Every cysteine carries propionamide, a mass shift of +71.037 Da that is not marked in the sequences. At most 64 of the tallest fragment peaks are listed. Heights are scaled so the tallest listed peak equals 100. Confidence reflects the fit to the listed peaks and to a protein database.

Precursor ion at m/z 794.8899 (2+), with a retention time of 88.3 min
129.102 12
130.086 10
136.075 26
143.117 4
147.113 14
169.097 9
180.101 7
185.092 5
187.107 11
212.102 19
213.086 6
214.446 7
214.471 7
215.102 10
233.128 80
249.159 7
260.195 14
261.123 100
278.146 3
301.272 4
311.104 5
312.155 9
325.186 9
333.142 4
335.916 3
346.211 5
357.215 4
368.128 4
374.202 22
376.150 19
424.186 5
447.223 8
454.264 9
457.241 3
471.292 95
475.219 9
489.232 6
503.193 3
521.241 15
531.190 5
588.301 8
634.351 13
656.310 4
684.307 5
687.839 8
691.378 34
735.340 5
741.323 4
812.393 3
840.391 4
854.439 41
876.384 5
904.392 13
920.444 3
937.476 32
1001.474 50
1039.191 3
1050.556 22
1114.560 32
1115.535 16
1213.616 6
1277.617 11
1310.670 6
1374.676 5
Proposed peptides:
  VDPYIM[Oxidation]YGYPNLK (99%)
Mods: oxidation on M6
Precursor error: +0.6 ppm
Intensity explained: 85%
Bond coverage: 10 of 12
Protein: Ribosomal protein L30 ferredoxin-like fold domain-containing protein (PCOR1465_LOCUS1359, A0A6T5UV82)
Residues: 133-145
Precursor neutral mass: 1587.765 Da
Marked peaks: y1 = 147.113, y2 = 260.195, y4 = 471.292, y5 = 634.351, y6 = 691.378, y7 = 854.439, y8 = 1001.474, y9 = 1114.560, y10 = 1277.617, y11 = 1374.676, y11^2+ = 687.839, b2 = 215.102, b3 = 312.155, b4 = 475.219, b5 = 588.301, b6 = 735.340, y1-H2O = 129.102, y1-NH3 = 130.086, y3-NH3 = 357.215, y4-NH3 = 454.264, y8-CH4SO = 937.476, y9-CH4SO = 1050.556, y10-CH4SO = 1213.616, y11-CH4SO = 1310.670, a2 = 187.107, a4 = 447.223, internal DP-CO = 185.092, internal PN = 212.102, internal DP = 213.086, internal PY-CO = 233.128, internal PY = 261.123, internal M[Oxidation]Y = 311.104, internal PNL = 325.186, internal M[Oxidation]YG = 368.128, internal DPY = 376.150, internal YIM[Oxidation] = 424.186, internal DPYI = 489.232, internal PYIM[Oxidation] = 521.241, internal M[Oxidation]YGY = 531.190, internal PYIM[Oxidation]Y = 684.307, internal PYIM[Oxidation]YG = 741.323, Y immonium = 136.075

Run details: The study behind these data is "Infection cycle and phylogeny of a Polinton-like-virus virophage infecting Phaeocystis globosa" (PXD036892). The sample: method: Q Exactive HF. The peptides come from proteins digested with trypsin. Fragmentation: HCD.